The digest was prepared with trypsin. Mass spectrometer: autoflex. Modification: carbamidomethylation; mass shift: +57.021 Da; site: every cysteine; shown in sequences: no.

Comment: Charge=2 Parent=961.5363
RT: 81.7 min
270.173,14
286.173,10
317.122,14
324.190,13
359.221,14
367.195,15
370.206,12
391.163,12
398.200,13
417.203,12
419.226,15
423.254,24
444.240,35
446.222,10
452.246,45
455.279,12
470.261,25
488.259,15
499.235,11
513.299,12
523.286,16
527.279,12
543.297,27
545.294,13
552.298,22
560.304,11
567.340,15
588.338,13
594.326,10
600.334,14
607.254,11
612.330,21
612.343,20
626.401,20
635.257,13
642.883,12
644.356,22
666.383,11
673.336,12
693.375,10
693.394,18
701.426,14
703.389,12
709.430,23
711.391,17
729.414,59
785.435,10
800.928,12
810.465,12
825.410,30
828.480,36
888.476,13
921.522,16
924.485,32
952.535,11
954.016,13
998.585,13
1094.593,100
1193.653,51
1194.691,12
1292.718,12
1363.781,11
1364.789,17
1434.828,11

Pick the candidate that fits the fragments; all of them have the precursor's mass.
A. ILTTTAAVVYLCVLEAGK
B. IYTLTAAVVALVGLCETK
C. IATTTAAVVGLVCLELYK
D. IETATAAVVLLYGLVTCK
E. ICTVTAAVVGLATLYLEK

Answer C: IATTTAAVVGLVCLELYK.

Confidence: confident
Explained peaks:
| m/z | ion |
|---|---|
| 423.254 | y3 |
| 552.298 | y4 |
| 825.410 | y6 |
| 924.485 | y7 |
| 1094.593 | y9 |
| 1193.653 | y10 |
| 1292.718 | y11 |
| 1363.781 | y12 |
| 1434.828 | y13 |
| 286.173 | b3 |
| 729.414 | b8 |
| 828.480 | b9 |
| 998.585 | b11 |
| 588.338 | y10-H2O^2 |
| 470.261 | b5-H2O |
| 612.330 | b7-H2O |
| 711.391 | b8-H2O |
| 810.465 | b9-H2O |
| 952.535 | precursor-H2O^2 |
| 1364.789 | y12 13C |